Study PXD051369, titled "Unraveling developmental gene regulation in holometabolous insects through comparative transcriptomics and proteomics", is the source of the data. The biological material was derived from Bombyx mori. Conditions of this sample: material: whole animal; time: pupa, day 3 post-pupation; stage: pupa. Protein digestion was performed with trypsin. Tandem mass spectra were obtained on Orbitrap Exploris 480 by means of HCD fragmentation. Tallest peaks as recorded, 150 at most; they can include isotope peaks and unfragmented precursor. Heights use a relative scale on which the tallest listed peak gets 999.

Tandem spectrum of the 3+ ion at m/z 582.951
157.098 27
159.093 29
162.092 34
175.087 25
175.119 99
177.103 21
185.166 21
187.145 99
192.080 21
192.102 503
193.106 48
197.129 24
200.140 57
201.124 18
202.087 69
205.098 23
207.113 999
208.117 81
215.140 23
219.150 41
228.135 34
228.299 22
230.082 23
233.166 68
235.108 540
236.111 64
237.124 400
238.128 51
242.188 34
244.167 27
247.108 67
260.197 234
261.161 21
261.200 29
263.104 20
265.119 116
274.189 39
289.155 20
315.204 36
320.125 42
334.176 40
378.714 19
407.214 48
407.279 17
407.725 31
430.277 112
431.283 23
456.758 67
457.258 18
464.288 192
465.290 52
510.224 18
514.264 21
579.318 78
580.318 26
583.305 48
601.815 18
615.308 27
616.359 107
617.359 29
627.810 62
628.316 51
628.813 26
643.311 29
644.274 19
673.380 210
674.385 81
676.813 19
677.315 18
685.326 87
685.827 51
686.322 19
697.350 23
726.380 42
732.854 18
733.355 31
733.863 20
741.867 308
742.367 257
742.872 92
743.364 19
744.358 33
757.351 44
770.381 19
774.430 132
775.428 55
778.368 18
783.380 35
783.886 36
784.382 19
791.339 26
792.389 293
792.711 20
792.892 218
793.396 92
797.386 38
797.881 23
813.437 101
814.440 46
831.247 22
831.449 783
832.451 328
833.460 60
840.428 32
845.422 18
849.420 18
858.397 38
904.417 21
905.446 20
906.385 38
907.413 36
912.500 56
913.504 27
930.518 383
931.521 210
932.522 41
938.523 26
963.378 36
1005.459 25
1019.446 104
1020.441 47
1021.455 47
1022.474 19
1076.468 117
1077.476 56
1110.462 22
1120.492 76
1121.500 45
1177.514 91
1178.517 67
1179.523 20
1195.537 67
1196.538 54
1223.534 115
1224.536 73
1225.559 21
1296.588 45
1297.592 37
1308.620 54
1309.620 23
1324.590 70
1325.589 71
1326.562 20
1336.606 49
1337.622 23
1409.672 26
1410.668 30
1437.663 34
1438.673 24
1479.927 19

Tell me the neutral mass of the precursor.
1745.831 Da, found by subtracting 1.00728 from the m/z and multiplying the difference by 3.

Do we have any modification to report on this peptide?
No, nothing to report.

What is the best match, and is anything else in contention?
  YTLDREENFDGFLK 99%

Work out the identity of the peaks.
237.124: a2+ | 238.128: a2+ M+1 | 242.188: y2-H2O+ | 247.108: b2-H2O+ | 260.197: y2+ | 261.200: y2+ M+1 | 265.119: b2+ | 320.125: internal FDG | 464.288: y4+ | 465.290: y4+ M+1 | 514.264: internal LDRE | 579.318: y5+ | 580.318: y5+ M+1 | 627.810: y10++ | 628.316: y10++ M+1 | 628.813: y10++ M+2 | 676.813: y11-NH3++ | 677.315: y11-NH3++ M+1 | 685.326: y11++ | 685.827: y11++ M+1 | 726.380: y6+ | 732.854: y12-H2O++ | 733.355: y12-NH3++ | 733.863: y12-NH3++ M+1 | 741.867: y12++ | 742.367: y12++ M+1 | 742.872: y12++ M+2 | 778.368: b6+ | 783.380: y13-H2O++ | 783.886: y13-H2O++ M+1 | 784.382: y13-H2O++ M+2 | 792.389: y13++ | 792.892: y13++ M+1 | 793.396: y13++ M+2 | 840.428: y7+ | 907.413: b7+
Looks chimeric with: SFVGTGWGVVR (2+), giving 175.119: y1+ | 235.108: b2+ | 274.189: y2+ | 334.176: b3+ | 430.277: y4+ | 616.359: y5+ | 673.380: y6+ | 774.430: y7+ | 831.449: y8+ | 930.518: y9+